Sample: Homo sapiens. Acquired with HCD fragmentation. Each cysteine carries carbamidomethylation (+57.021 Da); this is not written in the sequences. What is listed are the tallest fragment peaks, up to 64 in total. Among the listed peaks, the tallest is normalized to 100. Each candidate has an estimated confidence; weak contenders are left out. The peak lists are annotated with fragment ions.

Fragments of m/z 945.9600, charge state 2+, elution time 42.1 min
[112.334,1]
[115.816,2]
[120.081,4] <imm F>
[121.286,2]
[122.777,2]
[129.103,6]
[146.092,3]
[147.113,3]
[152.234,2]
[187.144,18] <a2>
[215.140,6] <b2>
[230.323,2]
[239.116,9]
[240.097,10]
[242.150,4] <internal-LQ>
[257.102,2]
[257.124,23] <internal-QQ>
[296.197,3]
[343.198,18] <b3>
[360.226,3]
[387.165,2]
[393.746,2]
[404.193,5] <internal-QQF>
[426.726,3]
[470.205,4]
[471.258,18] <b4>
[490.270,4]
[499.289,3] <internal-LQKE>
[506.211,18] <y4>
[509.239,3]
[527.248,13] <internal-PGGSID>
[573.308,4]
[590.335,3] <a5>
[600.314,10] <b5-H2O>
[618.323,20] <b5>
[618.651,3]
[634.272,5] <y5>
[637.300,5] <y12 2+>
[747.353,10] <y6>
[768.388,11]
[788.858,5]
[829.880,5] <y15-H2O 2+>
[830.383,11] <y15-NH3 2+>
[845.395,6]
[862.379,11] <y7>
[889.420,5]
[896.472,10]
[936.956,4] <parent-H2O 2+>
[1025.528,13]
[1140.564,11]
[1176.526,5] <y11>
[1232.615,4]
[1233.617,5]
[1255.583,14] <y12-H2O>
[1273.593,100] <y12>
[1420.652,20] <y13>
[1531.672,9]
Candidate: TLQQFPGGSIDLQKEDN[+0.9840] (98%)
Calculated monoisotopic mass: 1889.9007 Da
Share of listed intensity explained: 69%
Backbone bonds with an ion: 9 of 16
Taxon: Homo sapiens